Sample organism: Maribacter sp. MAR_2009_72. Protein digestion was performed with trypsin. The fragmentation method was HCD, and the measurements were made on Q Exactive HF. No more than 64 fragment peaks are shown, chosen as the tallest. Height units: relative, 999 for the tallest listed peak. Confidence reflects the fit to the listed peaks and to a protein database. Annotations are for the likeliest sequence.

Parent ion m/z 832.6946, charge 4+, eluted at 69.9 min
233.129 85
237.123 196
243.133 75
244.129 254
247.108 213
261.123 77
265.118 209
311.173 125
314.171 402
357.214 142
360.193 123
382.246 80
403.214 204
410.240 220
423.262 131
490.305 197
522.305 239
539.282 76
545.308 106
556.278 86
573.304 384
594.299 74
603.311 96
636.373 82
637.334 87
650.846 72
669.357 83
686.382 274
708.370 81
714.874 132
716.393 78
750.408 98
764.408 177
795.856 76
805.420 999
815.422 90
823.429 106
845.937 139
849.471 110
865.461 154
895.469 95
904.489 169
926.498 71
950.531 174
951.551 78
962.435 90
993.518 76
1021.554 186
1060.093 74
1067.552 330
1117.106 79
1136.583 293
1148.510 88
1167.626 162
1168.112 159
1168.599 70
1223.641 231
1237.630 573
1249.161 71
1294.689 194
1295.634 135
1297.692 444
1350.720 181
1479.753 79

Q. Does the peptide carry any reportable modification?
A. No reportable modification.

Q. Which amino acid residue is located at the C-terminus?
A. Arginine, i.e. R.

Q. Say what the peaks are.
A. 522.305 -> y(4)+; 637.334 -> y(5)+; 708.370 -> y(6)+; 805.420 -> y(7)+; 403.214 -> y(7)++; 904.489 -> y(8)+; 1067.552 -> y(9)+; 1223.641 -> y(11)+; 1294.689 -> y(12)+; 926.498 -> y(17)++; 1060.093 -> y(20)++; 1117.106 -> y(21)++; 1167.626 -> y(22)++; 1249.161 -> y(23)++; 1297.692 -> y(24)++; 865.461 -> y(24)+++; 265.118 -> b(2)+; 764.408 -> y(14)-NH3++; 849.471 -> y(16)-NH3++; 247.108 -> b(2)-H2O+; 360.193 -> b(3)-H2O+; 603.311 -> b(6)-H2O+; 716.393 -> b(7)-H2O+; 237.123 -> a(2)+; 233.129 -> internal PY-CO; 244.129 -> internal TAA; 261.123 -> internal PY; 357.214 -> internal ITAA

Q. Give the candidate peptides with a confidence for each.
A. YTITAALPYTNGPIHIGHLAGVYVPADIYAR
Confidence in the match: 99%
Apparently also in the isolation window: ALEITDATFDEVVLK, charge 2, m/z 832.44; its peaks: 314.171 -> b(3)+; 815.422 -> b(8)+; 1021.554 -> y(9)+; 1136.583 -> y(10)+; 1237.630 -> y(11)+; 1350.720 -> y(12)+